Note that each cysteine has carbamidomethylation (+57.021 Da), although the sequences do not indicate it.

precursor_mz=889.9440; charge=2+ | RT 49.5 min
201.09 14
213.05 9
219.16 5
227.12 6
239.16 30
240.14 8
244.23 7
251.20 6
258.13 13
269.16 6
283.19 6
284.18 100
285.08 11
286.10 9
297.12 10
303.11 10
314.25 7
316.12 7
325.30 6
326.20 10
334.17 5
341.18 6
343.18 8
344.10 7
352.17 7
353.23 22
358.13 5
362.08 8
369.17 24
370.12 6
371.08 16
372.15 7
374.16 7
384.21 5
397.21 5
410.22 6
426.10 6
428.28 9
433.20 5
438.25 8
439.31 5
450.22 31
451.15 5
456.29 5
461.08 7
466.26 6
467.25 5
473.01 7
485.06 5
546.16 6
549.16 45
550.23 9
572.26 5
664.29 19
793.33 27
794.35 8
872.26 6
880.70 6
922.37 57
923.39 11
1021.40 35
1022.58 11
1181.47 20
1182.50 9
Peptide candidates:
1) IGLLSGGCVEEDVFQR (prob. 99%)
Molecular formula: C76H123N21O26S
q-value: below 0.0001
From protein: Probable xanthine dehydrogenase subunit A (pucA, O32147)
Location: 47-62
Species: Bacillus subtilis
Neutral mass: 1777.873 Da
Ions assigned: {"b_3": 284.18, "y_2": 303.11, "a_4": 369.17, "b_4": 397.21, "y_3-NH3": 433.20, "y_3": 450.22, "y_3 M+1": 451.15, "a_5": 456.29, "b_5-H2O": 466.26, "y_4": 549.16, "y_4 M+1": 550.23, "y_5": 664.29, "y_6": 793.33, "y_6 M+1": 794.35, "y_7": 922.37, "y_7 M+1": 923.39, "y_8": 1021.40, "y_8 M+1": 1022.58, "y_9": 1181.47, "y_9 M+1": 1182.50}

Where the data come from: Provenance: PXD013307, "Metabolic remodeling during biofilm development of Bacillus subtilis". Sampled organism(s): Bacillus subtilis subsp. subtilis NCIB 3610 = ATCC 6051 = DSM 10. Sample conditions: strain: NCIB 3610; material: pellicle biofilm cells; time: 28 h. Digestion: trypsin. Precursors were fragmented using HCD. Fragment tolerance: 0.5 m/z.